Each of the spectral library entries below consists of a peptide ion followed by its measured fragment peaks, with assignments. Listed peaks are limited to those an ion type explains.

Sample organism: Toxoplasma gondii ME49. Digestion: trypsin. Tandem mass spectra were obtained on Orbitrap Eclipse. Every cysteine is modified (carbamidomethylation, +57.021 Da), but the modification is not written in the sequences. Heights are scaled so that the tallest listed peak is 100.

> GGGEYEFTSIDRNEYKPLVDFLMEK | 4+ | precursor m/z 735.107
120.081 31 Imm-F
129.102 57 y1-H2O
136.075 52 Imm-Y
147.113 20 y1
172.071 18 b3
187.071 37 int. GE
211.144 16 int. PL
249.125 16 int. FT
265.118 23 int. EY-CO
273.120 16 a4
293.114 30 int. EY
301.114 17 b4
407.198 13 y3
546.294 24 y9++
667.350 22 y5
782.395 57 y19+++
825.426 22 y20+++
825.754 53 y20+++ isotope
879.773 45 y21+++
941.785 13 y23+++
994.535 21 y8
1049.046 13 y17++
1091.580 100 y9
1099.564 17 y18++
1173.119 17 y19++
Est. probability: 99%

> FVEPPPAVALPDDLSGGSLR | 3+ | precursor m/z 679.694
120.080 17 Imm-F
175.119 7 y1
211.143 4 int. LP
213.086 4 int. PD
219.149 14 a2
247.144 8 b2
328.113 17 int. PDD
363.204 10 int. PPPA
365.219 4 int. PPAV
436.257 4 int. PPAVA
462.272 11 int. PPPAV
489.279 10 y5
508.755 20 y10++
533.309 14 int. PPPAVA
570.295 4 b5
576.309 24 y6
689.394 12 y7
738.382 26 b7
782.924 7 y16++
804.421 18 y8
837.450 11 b8
908.485 20 b9
919.449 11 y9
1016.501 100 y10
1021.566 5 b10
Est. probability: 99%

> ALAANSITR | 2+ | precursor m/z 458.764
86.096 39 Imm-L/I
115.087 4 int. AA-CO
143.082 2 int. AA
157.134 67 a2
158.093 2 y1-NH3
175.119 8 y1
185.129 36 b2
256.166 8 b3
259.141 3 y2-NH3
276.168 3 y2
389.252 4 y3
476.284 8 y4
573.296 3 y5-NH3
590.327 20 y5
643.349 2 y6-H2O
644.336 3 y6-NH3
661.363 34 y6
714.393 3 y7-H2O
715.372 4 y7-NH3
732.399 100 y7
845.480 2 y8
Est. probability: 99%